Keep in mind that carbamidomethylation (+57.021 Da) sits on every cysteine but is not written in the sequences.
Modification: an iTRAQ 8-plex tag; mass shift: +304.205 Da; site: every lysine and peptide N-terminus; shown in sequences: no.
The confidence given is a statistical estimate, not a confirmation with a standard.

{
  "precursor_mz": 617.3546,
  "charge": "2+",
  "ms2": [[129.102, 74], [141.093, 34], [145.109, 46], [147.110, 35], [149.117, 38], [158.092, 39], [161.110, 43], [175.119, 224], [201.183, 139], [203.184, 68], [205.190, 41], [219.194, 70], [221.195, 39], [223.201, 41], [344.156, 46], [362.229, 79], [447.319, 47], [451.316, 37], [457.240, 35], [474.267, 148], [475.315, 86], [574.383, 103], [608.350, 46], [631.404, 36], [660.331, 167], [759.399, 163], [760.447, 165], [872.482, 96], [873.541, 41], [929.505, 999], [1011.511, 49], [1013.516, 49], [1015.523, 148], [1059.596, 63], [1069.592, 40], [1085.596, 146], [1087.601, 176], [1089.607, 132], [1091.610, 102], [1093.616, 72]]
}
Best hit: GLVGELGER - firm
Modified residues: only the fixed ones
Elemental formula: C46[13C]7H92N15[15N]O17
Monoisotopic mass: 1232.7032 Da
Error: -6.9 ppm
Bonds covered: 7 of 8
Matched peaks: y1+ 175.119; y6+ 660.331; b5+ 760.447; y7+ 759.399; y4+ 474.267; b3+ 574.383; y8+ 872.482; b2+ 475.315; b1+ 362.229; b8+ 1059.596; a2+ 447.319; precursor-H2O++ 608.350; y3-NH3+ 344.156; b6+ 873.541; y1-NH3+ 158.092; b4+ 631.404; y4-NH3+ 457.240

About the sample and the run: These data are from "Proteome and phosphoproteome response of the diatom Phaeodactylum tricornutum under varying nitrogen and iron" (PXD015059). Sample origin: Phaeodactylum tricornutum. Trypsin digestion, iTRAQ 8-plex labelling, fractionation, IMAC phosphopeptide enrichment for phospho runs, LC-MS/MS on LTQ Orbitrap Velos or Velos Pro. Conditions of this sample: material: cells; fraction: fraction 4. Acquisition was done on LTQ Orbitrap Velos.